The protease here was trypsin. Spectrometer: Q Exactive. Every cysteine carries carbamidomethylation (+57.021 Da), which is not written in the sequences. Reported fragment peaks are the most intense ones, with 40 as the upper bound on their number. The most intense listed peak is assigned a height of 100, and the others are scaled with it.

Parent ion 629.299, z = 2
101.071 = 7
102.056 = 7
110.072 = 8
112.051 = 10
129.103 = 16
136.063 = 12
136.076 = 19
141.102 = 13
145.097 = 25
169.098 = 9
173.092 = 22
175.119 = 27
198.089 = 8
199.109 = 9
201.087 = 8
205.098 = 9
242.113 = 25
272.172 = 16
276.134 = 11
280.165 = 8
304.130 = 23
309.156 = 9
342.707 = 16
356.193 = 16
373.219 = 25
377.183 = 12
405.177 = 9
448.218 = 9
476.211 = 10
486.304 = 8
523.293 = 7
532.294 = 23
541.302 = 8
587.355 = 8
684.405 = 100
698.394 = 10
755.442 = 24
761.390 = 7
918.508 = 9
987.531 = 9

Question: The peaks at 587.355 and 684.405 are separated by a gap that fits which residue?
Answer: Subtraction gives 97.050, which matches the residue mass of proline (P) (97.053).

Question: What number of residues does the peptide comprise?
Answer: 11 residues.

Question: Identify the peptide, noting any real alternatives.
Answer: TAS(+79.97)YAPTLPTR - very high, 99%

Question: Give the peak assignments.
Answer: 175.119 is y1 +R | 373.219 is y3 +PT | 486.304 is y4 +L | 587.355 is y5 +T | 684.405 is y6 +P | 342.707 is y6++ | 755.442 is y7 +A | 918.508 is y8 +Y | 173.092 is b2 +TA | 356.193 is y3-NH3 | 987.531 is y9-H3PO4 | 242.113 is b3-H3PO4 | 405.177 is b4-H3PO4 | 476.211 is b5-H3PO4 | 145.097 is a2 | 141.102 is int. AP-CO | 169.098 is int. AP | 199.109 is int. PT | 136.076 is Y immonium

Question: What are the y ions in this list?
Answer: y1, y3, y4, y5, y6, y7 and y8.

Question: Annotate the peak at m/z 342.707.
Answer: The ion y6++ accounts for m/z 342.707: the last 6 residues (PTLPTR), charge 2+.